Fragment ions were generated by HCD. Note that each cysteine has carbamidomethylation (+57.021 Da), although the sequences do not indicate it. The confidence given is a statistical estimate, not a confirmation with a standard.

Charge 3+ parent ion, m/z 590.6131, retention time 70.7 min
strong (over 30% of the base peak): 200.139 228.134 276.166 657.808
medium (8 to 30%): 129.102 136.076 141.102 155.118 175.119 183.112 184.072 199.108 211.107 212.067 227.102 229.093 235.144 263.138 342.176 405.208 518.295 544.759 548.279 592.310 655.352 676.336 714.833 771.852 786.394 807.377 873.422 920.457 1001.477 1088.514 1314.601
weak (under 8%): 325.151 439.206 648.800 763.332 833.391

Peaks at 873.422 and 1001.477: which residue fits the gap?
Delta = 128.055; match: glutamine (Q) (residue mass 128.059).

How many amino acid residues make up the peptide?
The peptide has 15 residues.

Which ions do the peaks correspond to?
y1 = 175.119 | y2 = 276.166 | y3 = 405.208 | y4 = 518.295 | y5 = 655.352 | y6 = 786.394 | y7 = 873.422 | y8 = 1001.477 | y9 = 1088.514 | y9++ = 544.759 | y11 = 1314.601 | y11++ = 657.808 | y12++ = 714.833 | y13++ = 771.852 | b2 = 228.134 | b3 = 342.176 | y11-H2O++ = 648.800 | y13-NH3++ = 763.332 | b2-NH3 = 211.107 | b3-NH3 = 325.151 | a2 = 200.139 | internal PE-CO = 199.108 | internal PE = 227.102 | internal NN = 229.093

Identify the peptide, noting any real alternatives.
NLNNPESQSMHLETR
Est. probability: 0.99

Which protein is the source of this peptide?
Eukaryotic translation initiation factor 3 subunit A (EIF3A, Q14152), residues 219 to 233.

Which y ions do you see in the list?
y1, y2, y3, y4, y5, y6, y7, y8, y9, y11, y12 and y13.

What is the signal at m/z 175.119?
That peak, m/z 175.119, is y1: the last residue (R), charge 1+.